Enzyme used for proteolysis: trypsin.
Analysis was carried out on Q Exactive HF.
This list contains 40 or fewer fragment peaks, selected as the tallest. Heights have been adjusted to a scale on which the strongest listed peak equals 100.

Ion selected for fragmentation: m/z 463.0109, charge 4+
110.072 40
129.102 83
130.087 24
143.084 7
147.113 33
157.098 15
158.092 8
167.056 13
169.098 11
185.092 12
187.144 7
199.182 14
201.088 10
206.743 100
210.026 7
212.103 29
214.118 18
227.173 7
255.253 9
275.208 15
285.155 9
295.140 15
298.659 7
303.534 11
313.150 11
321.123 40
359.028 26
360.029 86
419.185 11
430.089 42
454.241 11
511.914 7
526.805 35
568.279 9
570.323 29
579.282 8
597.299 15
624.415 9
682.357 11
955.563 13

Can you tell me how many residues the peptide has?
Its length is 17 residues.

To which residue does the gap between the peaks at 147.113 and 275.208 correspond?
Observed 128.095, residue mass 128.095, matched to lysine (K).

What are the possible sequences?
VNAPNTISPTETHVLKK
Assignment confidence: 99%

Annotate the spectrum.
147.113: y1 +K | 275.208: y2 +K | 624.415: y5 +HVL | 955.563: y8 +TET | 526.805: y9 2+ +P | 570.323: y10 2+ +S | 214.118: b2 +VN | 285.155: b3 +A | 597.299: b6 +PNT | 129.102: y1-H2O | 130.087: y1-NH3 | 579.282: b6-H2O | 295.140: internal PNT-H2O | 313.150: internal PNT | 110.072: Imm-H

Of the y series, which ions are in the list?
y1, y2, y5, y8, y9 and y10.

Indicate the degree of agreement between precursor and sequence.
The m/z calculates to 463.0099, so the error is +2.2 ppm.

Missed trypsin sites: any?
Yes; the enzyme missed 1, after K16.

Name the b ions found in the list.
b2, b3 and b6.